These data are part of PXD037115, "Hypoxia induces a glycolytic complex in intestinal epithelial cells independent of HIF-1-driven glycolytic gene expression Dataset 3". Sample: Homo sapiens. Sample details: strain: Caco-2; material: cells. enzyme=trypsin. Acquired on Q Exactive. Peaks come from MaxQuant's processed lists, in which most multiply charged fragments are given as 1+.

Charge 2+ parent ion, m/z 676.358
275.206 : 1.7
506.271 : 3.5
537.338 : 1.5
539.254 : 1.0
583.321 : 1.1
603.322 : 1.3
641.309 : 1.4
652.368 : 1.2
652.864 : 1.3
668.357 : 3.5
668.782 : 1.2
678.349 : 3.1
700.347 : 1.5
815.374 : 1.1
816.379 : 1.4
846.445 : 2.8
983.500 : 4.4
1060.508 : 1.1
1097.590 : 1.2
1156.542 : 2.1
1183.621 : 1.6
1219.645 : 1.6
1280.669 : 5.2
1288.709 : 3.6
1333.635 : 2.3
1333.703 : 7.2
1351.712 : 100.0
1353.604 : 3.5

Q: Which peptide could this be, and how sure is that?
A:
1) APSIHGHDYVKK (prob. 99%)

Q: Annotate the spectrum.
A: y2 at 275.21, y4 at 537.34, y5 at 652.37, y7 at 846.45, y8 at 983.50, y10 at 1183.62, y11 at 1280.67, b5 at 506.27, b7 at 700.35, b8 at 815.37, b10++ at 539.25, prec at 1351.71

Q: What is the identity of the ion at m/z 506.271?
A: m/z 506.271 represents b5, namely the first 5 residues (APSIH), charge 1+.

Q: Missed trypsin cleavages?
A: The chain stayed uncut after K11, which makes 1.